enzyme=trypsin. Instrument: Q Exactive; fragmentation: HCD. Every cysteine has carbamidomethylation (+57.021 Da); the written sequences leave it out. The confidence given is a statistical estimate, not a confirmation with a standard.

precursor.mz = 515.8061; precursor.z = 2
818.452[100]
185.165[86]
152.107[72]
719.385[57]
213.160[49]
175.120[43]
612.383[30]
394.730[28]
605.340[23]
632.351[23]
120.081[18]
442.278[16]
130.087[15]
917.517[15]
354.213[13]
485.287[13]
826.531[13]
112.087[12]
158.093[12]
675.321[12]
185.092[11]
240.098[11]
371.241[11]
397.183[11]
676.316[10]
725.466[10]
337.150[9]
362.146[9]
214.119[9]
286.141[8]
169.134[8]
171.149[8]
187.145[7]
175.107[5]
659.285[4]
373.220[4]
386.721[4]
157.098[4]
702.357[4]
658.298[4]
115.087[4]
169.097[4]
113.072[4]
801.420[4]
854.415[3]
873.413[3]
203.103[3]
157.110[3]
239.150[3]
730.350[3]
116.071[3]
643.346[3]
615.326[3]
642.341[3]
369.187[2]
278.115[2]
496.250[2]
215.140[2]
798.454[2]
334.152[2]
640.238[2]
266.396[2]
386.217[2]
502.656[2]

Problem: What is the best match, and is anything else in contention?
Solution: IVVNYAK[+68.0262]R, probability 99%

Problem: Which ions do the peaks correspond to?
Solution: y1+ at 175.12 | y2+ at 371.24 | y3+ at 442.28 | y4+ at 605.34 | y5+ at 719.39 | y6+ at 818.45 | y7+ at 917.52 | b2+ at 213.16 | y1-H2O+ at 157.11 | y1-NH3+ at 158.09 | y2-NH3+ at 354.21 | y5-NH3+ at 702.36 | y6-NH3+ at 801.42 | b6-NH3+ at 643.35 | a2+ at 185.17 | internal VN at 214.12 | internal NY at 278.12 | Imm-R-NH3 at 112.09

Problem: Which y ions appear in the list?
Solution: y1, y2, y3, y4, y5, y6 and y7.

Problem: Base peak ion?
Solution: Ion y6+ is the peak at m/z 818.452: the last 6 residues (VNYAKR), charge 1+.

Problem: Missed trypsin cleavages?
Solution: None.

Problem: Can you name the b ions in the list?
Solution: b2.